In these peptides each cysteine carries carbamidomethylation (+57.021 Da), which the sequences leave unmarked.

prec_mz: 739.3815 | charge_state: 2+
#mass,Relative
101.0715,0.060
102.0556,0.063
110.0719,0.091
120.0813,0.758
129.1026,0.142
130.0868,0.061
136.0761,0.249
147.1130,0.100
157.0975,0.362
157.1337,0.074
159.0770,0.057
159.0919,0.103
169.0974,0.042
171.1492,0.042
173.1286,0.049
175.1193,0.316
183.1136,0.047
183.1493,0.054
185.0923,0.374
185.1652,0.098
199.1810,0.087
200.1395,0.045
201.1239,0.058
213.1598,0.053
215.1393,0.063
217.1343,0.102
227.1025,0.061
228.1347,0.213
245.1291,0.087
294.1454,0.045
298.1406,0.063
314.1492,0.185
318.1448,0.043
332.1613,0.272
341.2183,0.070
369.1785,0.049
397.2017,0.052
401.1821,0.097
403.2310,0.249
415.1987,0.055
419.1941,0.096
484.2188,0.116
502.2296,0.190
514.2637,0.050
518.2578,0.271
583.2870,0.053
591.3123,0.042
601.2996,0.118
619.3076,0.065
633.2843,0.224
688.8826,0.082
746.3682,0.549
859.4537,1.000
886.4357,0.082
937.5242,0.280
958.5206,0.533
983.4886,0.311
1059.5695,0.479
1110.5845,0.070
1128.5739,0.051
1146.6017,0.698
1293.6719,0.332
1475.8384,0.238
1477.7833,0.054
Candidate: SPFSTVILDDVER
Estimated confidence: firm
Modified residues: none
Formula: C65H104N16O23
Precursor error: +1.6 ppm
Bond coverage: 10 of 12
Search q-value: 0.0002
From protein: Vesicle-fusing ATPase (TB927.1.1560, Q4GZ63)
Location: 577-589
Species: Trypanosoma brucei
Precursor neutral mass: 1476.748 Da
Peak identities:
E immonium 102.0556
F immonium 120.0813
a(2)+ 157.0975
int TV-CO 173.1286
y(1)+ 175.1193
int TV-H2O 183.1136
b(2)+ 185.0923
int VI-CO 185.1652
int TV 201.1239
int VI 213.1598
int PF-CO 217.1343
int PF 245.1291
b(3)-H2O+ 314.1492
b(3)+ 332.1613
b(4)-H2O+ 401.1821
y(3)+ 403.2310
b(4)+ 419.1941
b(5)-H2O+ 502.2296
y(4)+ 518.2578
a(6)+ 591.3123
b(6)-H2O+ 601.2996
b(6)+ 619.3076
y(5)+ 633.2843
y(6)+ 746.3682
y(7)+ 859.4537
y(8)+ 958.5206
y(9)+ 1059.5695
y(10)+ 1146.6017
y(11)+ 1293.6719

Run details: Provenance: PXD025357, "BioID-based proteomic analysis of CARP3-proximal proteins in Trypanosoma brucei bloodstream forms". The sample material stems from Trypanosoma brucei. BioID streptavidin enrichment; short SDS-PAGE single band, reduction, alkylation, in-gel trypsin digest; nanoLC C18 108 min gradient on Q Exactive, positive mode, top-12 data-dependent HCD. Experimental condition: material: cells; time: bloodstream form. The peptides result from digestion with trypsin. The instrument in this experiment was Q Exactive. Fragment peaks have been charge-reduced to 1+ wherever their charge could be determined.